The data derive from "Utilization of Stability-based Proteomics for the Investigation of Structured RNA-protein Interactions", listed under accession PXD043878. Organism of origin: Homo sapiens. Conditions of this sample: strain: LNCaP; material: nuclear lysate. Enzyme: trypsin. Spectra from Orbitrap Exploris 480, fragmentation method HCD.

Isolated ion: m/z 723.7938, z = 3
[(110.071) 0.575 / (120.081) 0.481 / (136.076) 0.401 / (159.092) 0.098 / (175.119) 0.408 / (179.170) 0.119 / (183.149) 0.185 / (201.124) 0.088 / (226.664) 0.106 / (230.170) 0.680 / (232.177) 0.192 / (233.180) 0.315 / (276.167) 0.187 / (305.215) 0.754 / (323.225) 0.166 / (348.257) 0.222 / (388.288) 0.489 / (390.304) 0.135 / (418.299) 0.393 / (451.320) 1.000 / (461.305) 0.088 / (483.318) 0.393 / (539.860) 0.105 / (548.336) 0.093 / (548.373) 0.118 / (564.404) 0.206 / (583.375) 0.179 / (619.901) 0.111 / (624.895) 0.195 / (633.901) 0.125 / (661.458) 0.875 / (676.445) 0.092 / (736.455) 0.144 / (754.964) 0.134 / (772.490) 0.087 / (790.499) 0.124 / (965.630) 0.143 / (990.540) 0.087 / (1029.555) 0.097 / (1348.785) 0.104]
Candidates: {"(tmtpro)-LK(tmtpro)DISTLEPLK(tmtpro)": 0.65, "(tmtpro)-IK(tmtpro)DLSTIEPLK(tmtpro)": 0.30}
Explained peaks (top candidate):
[(110.071) 0.575 "?" / (120.081) 0.481 "?" / (136.076) 0.401 "?" / (159.092) 0.098 "?" / (175.119) 0.408 "?" / (179.170) 0.119 "?" / (183.149) 0.185 "?" / (201.124) 0.088 "?" / (226.664) 0.106 "?" / (230.170) 0.680 "?" / (232.177) 0.192 "?" / (233.180) 0.315 "?" / (276.167) 0.187 "?" / (305.215) 0.754 "cleaved tag" / (323.225) 0.166 "?" / (348.257) 0.222 "?" / (388.288) 0.489 "?" / (390.304) 0.135 "a1" / (418.299) 0.393 "b1" / (451.320) 1.000 "y1" / (461.305) 0.088 "?" / (483.318) 0.393 "b3 2+" / (539.860) 0.105 "b4 2+" / (548.336) 0.093 "?" / (548.373) 0.118 "?" / (564.404) 0.206 "y2" / (583.375) 0.179 "b5 2+" / (619.901) 0.111 "?" / (624.895) 0.195 "b6-H2O 2+" / (633.901) 0.125 "b6 2+" / (661.458) 0.875 "y3" / (676.445) 0.092 "?" / (736.455) 0.144 "?" / (754.964) 0.134 "b8 2+" / (772.490) 0.087 "y4-H2O" / (790.499) 0.124 "y4" / (965.630) 0.143 "b3" / (990.540) 0.087 "?" / (1029.555) 0.097 "?" / (1348.785) 0.104 "?"]